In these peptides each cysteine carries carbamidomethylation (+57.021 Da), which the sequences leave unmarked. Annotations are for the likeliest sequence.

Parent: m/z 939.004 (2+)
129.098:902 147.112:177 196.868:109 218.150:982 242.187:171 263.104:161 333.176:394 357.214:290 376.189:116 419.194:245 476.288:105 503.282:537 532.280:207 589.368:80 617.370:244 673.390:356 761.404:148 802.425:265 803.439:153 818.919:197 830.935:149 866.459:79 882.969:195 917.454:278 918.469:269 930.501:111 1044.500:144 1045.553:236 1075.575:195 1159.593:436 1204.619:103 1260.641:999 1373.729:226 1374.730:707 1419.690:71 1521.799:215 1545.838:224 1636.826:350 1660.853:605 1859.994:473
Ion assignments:
1260.641  y12
218.150  y2
1374.730  b12
503.282  y5
1159.593  y11
333.176  y3
673.390  y7
357.214  b3
917.454  y9
802.425  y8
617.370  b5
1045.553  y10
1373.729  y13
1075.575  b9
147.112  y1
242.187  b2
263.104  int. DF
376.189  int. DFL
930.501  precursor-NH3++
1204.619  b10
589.368  a5
Best hit: IKDFLTNKDEGLGLDAK 0.99
Modified residues: none
Molecular formula: C83H137N21O28
Matched intensity: 59%
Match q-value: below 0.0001
Taxon: Sordaria macrospora
Measured neutral mass: 1875.993 Da

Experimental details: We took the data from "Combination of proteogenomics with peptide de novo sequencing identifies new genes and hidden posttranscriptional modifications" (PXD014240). Organism of origin: Sordaria macrospora. Recorded for this sample: strain: R19027 (wild type); genotype: wild type; genome: PRJNA391581; material: mycelium; time: 7 days; medium: BMM liquid medium; method: trypsin digestion, pH 8. Cleaved with trypsin.